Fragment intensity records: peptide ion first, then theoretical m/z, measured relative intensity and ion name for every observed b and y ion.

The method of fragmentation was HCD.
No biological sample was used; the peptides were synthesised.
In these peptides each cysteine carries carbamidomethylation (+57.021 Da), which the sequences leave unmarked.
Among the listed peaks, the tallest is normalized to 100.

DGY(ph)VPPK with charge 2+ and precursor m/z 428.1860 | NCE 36
147.113:24 <y1+>
173.056:8 <b2+>
244.166:76 <y2+>
341.218:100 <y3+>
416.085:38 <b3+>
440.287:7 <y4+>
515.154:7 <b4+>

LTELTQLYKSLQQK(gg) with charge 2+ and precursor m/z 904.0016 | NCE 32
215.139:51 <b2+>
261.156:100 <y1+>
344.182:75 <b3+>
389.214:33 <y2+>
457.266:32 <b4+>
517.273:16 <y3+>
558.313:21 <b5+>
630.357:14 <y4+>
686.372:21 <b6+>
717.389:27 <y5+>
799.456:21 <b7+>
845.484:71 <y6+>
962.519:18 <b8+>
1008.547:98 <y7+>
1090.614:15 <b9+>
1121.631:66 <y8+>
1177.646:17 <b10+>
1249.690:29 <y9+>
1290.730:20 <b11+>
1350.738:60 <y10+>
1418.789:22 <b12+>

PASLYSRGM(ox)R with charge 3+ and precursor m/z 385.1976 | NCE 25
169.097:15 <b2+>
175.119:3 <y1+>
256.129:3 <b3+>
393.190:5 <y6++>
449.732:6 <y7++>
493.248:82 <y8++>
528.766:100 <y9++>

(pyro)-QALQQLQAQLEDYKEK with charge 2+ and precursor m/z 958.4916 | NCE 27
147.113:12 <y1+>
276.155:14 <y2+>
296.160:20 <b3+>
404.250:20 <y3+>
424.219:58 <b4+>
552.278:100 <b5+>
567.314:27 <y4+>
665.362:68 <b6+>
682.341:24 <y5+>
682.856:4 <y11++>
746.886:17 <y12++>
793.420:17 <b7+>
810.915:18 <y13++>
811.383:36 <y6+>
864.457:31 <b8+>
867.457:10 <y14++>
924.467:31 <y7+>
1052.526:24 <y8+>
1123.563:85 <y9+>
1251.622:65 <y10+>
1364.706:40 <y11+>
1492.764:14 <y12+>
1769.870:5 <b15+>

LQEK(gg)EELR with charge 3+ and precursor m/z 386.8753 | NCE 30
175.119:40 <y1+>
242.150:39 <b2+>
288.203:85 <y2+>
371.193:9 <b3+>
394.717:5 <y5++>
417.246:76 <y3+>
459.238:3 <y6++>
546.288:100 <y4+>
788.426:7 <y5+>
917.469:3 <y6+>

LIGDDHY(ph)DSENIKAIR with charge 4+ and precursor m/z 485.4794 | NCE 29
175.119:4 <y1+>
227.175:4 <b2+>
244.171:3 <y4++>
288.203:2 <y2+>
300.713:3 <y5++>
357.735:6 <y6++>
359.240:15 <y3+>
422.256:1 <y7++>
465.772:8 <y8++>
475.889:7 <y11+++>
487.335:23 <y4+>
514.231:13 <y12+++>
523.285:2 <y9++>
552.574:4 <y13+++>
571.581:100 <y14+++>
600.419:5 <y5+>
609.275:31 <y15+++>
644.800:6 <y10++>
713.330:3 <y11++>
714.462:3 <y6+>
770.843:1 <y12++>
856.867:3 <y14++>

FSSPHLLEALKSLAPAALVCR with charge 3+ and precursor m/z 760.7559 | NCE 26
175.119:2 <y1+>
235.108:3 <b2+>
393.718:23 <y7++>
429.237:4 <y8++>
434.218:3 <y3+>
547.302:3 <y4+>
548.295:2 <b10++>
593.342:6 <y11++>
612.343:5 <b11++>
618.339:4 <y5+>
649.884:1 <y12++>
655.859:11 <b12++>
685.403:3 <y13++>
689.376:5 <y6+>
712.401:17 <b13++>
747.919:52 <b14++>
749.924:3 <y14++>
782.420:5 <b7+>
786.429:100 <y7+>
796.446:2 <b15++>
806.466:6 <y15++>
831.964:2 <b16++>
857.466:27 <y8+>
863.008:3 <y16++>
867.483:2 <b17++>
911.462:6 <b8+>
924.025:1 <b18++>
931.538:3 <y17++>
970.550:7 <y9+>
973.559:1 <b19++>
980.064:8 <y18++>
982.499:7 <b9+>
1023.580:4 <y19++>
1057.582:14 <y10+>
1067.096:1 <y20++>
1095.583:18 <b10+>
1185.677:1 <y11+>
1223.678:2 <b11+>
1494.832:2 <b14+>